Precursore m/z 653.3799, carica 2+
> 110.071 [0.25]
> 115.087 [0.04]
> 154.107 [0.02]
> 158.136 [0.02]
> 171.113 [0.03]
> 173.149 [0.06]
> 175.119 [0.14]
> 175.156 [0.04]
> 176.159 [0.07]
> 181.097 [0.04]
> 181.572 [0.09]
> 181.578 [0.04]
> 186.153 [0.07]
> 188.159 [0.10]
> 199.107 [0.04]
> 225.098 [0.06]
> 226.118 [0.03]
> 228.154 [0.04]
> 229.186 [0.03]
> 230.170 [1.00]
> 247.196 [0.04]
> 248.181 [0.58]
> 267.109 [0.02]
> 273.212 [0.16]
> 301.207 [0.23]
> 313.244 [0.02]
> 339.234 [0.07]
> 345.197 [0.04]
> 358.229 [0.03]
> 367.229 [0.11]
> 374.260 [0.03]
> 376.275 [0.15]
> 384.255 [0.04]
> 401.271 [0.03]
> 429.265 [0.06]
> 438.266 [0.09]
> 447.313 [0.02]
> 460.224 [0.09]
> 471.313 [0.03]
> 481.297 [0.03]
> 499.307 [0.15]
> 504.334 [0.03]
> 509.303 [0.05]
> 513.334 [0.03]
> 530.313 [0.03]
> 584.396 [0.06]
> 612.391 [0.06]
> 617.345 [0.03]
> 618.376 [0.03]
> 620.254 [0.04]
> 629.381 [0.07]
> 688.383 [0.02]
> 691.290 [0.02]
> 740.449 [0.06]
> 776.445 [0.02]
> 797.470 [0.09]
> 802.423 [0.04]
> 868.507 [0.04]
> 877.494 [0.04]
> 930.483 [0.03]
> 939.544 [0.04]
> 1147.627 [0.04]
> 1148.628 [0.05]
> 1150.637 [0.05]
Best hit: [+229.1629]-AQTSANQK[+229.1629] (0.99)
Elemental formula: C49[13C]8H98N14[15N]2O18; Calculated mass: 1304.7454 Da; Mass error: -0.1 ppm; Intensity explained: 37%; Bond coverage: 7 of 7; Protein match: Exosome complex component RRP45 (Exosc9, Q9JHI7); Taxon: Mus musculus
Annotated peaks: [(230.170, "tag ion"), (273.212, "a_1"), (301.207, "b_1"), (376.275, "y_1"), (401.271, "a_2"), (429.265, "b_2"), (504.334, "y_2"), (530.313, "b_3"), (617.345, "b_4"), (618.376, "y_3"), (688.383, "b_5"), (776.445, "y_5"), (802.423, "b_6"), (877.494, "y_6"), (930.483, "b_7")]

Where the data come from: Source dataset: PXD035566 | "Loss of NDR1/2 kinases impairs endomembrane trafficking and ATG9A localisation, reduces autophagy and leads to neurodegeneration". The sample is from Mus musculus. Conditions of this sample: strain: C57BL/6J background; material: hippocampus; time: postnatal day 20; extract: total proteome (phospho-enrichment flow-through), high-pH reversed-phase fraction; tmt mix: 5 control and 5 Ndr1/2 double knockout hippocampi; fraction: high-pH fraction 4. The peptides result from digestion with trypsin. Data were collected with HCD fragmentation on Orbitrap Eclipse.